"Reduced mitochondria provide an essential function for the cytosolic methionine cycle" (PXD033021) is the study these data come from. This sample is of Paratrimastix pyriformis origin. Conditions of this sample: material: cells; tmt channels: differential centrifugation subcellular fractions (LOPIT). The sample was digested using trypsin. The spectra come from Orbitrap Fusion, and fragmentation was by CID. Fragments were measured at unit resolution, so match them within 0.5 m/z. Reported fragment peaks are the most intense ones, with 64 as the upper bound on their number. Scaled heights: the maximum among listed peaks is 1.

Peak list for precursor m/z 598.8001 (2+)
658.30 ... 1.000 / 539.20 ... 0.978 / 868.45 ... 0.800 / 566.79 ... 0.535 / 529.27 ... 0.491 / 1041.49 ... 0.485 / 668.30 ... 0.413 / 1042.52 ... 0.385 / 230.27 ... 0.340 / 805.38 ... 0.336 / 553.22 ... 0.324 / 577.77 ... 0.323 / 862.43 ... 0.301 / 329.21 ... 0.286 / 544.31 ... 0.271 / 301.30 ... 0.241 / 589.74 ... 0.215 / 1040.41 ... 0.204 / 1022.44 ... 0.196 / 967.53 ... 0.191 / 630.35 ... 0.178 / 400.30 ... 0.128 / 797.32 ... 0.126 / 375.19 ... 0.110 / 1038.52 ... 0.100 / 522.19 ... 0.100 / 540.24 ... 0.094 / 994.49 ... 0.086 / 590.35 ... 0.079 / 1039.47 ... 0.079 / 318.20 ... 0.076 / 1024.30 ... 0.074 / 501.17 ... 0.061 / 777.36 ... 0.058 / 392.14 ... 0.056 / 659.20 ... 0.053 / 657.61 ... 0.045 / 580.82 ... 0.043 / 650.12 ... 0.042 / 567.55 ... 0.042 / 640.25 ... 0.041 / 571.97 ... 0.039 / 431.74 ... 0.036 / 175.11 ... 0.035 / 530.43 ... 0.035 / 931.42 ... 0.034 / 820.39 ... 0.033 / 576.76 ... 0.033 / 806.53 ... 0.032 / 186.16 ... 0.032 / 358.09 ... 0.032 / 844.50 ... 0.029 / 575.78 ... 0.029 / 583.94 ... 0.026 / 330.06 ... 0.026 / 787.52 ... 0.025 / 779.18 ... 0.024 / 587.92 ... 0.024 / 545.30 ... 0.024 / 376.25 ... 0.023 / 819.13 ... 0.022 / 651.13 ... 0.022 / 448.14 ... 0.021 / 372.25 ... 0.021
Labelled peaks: 175.11 is y(1), 392.14 is y(3), 539.20 is y(4), 668.30 is y(5), 797.32 is y(6), 868.45 is y(7), 329.21 is b(1), 400.30 is b(2), 529.27 is b(3), 658.30 is b(4), 805.38 is b(5), 862.43 is b(6), 1022.44 is b(7), 375.19 is y(3)-NH3, 522.19 is y(4)-NH3, 640.25 is b(4)-H2O, 787.52 is b(5)-H2O, 844.50 is b(6)-H2O, 301.30 is a(1), 372.25 is a(2), 630.35 is a(4), 777.36 is a(5), 994.49 is a(7), 589.74 is precursor-H2O²⁺, 376.25 is y(3)-NH3 M+1, 530.43 is b(3) M+1, 540.24 is y(4) M+1, 659.20 is b(4) M+1, 806.53 is b(5) M+1
Call: (+229.16)-VAEEFGC(+57.02)R
Estimated probability: 99%
Other candidates: n/a
Mods: a TMT 6/10/11-plex tag on the N-terminus and carbamidomethylation on C7 | Elemental formula: C48[13C]4H82N13[15N]O16S | Calculated mass: 1195.5858 Da | Mass error: -0.2 ppm | Intensity explained: 61% | Backbone bonds with an ion: 7 of 7 | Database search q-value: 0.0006 | Protein match: RNA helicase (PAPYR_216, A0ABQ8UV61) | Taxon: Paratrimastix pyriformis | Order taken from the database: none